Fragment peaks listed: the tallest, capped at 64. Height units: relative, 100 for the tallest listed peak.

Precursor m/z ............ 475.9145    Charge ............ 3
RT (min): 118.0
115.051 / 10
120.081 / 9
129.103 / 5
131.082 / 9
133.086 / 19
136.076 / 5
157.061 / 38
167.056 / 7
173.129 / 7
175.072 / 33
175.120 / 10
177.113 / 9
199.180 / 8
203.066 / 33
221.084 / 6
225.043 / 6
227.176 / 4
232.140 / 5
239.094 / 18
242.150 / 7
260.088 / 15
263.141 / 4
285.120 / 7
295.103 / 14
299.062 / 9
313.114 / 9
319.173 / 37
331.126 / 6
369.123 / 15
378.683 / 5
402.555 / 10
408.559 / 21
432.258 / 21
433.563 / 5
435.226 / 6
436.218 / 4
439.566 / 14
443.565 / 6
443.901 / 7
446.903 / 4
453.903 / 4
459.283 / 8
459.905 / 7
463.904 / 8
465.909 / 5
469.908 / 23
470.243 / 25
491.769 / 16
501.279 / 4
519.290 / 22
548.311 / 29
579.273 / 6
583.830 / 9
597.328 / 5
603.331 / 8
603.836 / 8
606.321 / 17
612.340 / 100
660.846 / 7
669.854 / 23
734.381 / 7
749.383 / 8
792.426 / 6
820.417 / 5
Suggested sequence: no reliable match
Precursor neutral mass: 1424.722 Da

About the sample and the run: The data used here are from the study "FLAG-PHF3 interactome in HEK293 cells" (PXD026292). The sample material stems from Homo sapiens. Sample details: strain: HEK293T; material: cells (anti-FLAG immunoprecipitate); treatment: empty vector control; time: 48 h after transfection; extract: glycine eluate, trypsin digest. Protein cleavage by trypsin. Instrument used: Q Exactive. Fragmentation used: HCD.